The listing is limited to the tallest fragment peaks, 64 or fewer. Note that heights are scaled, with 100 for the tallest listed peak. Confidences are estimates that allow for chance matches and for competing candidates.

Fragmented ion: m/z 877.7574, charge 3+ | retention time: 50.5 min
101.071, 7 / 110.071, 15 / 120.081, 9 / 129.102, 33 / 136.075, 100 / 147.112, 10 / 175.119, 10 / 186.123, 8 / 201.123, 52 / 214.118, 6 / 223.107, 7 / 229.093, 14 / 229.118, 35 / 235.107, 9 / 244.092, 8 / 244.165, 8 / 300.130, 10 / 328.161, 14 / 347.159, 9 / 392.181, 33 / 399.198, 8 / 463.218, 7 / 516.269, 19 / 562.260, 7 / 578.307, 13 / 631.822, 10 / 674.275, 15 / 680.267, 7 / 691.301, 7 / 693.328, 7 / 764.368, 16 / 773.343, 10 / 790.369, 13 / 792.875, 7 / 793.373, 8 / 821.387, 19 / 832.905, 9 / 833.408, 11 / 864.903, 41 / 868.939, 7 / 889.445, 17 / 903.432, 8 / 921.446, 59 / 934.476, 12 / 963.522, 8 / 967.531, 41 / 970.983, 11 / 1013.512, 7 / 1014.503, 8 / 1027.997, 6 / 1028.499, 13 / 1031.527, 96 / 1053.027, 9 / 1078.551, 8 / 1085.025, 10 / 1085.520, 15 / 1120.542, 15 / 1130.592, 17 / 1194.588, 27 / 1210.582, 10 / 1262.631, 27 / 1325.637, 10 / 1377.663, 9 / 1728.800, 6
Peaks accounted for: {"y1 +K": 147.112, "y4 +RM(+15.99)Q": 578.307, "y5 +D": 693.328, "y6 +A": 764.368, "y8 +GI": 934.476, "y9 +P": 1031.527, "y9^2+": 516.269, "y10 +Y": 1194.588, "y11 +M": 1325.637, "y14^2+ +GTT": 792.875, "y15^2+ +G": 821.387, "y16 +S": 1728.800, "y16^2+": 864.903, "y17^2+ +L": 921.446, "y18^2+ +V": 970.983, "y19^2+ +N": 1027.997, "y20^2+ +N": 1085.025, "y21^2+ +A": 1120.542, "b2 +DL": 229.118, "b3 +Y": 392.181, "b4 +A": 463.218, "b6 +NN": 691.301, "b7 +V": 790.369, "y1-18": 129.102, "y9-64": 967.531, "y9-18": 1013.512, "y9-17": 1014.503, "y10-64": 1130.592, "y16-64^2+": 832.905, "y17-64^2+": 889.445, "y20-64^2+": 1053.027, "b6-17": 674.275, "b7-17": 773.343, "a2": 201.123, "NV-28 internal": 186.123, "NV internal": 214.118, "NN internal": 229.093, "YA internal": 235.107, "ANN internal": 300.130, "NNV internal": 328.161, "ANNV internal": 399.198, "Imm-Q": 101.071, "Imm-Y": 136.075, "y14^2+ iso1": 793.373, "y16-64^2+ iso1": 833.408, "y19^2+ iso1": 1028.499, "y20^2+ iso1": 1085.520}
Suggested sequence: DLYANNVLSGGTTMYPGIADRM(+15.99)QK - very high
Modified residues: oxidation on M22
Chemical formula: C112H179N31O38S2
Precursor error: +1.3 ppm
Share of listed intensity explained: 85%
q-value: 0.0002

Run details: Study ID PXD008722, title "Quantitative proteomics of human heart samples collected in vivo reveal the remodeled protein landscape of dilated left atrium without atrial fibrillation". The sample originates from Homo sapiens. Sample conditions: material: right atrium biopsy; clinical group: mitral valve regurgitation; fraction: 3. Proteolytic enzyme: trypsin. Acquisition details: instrument Q Exactive, fragmentation HCD.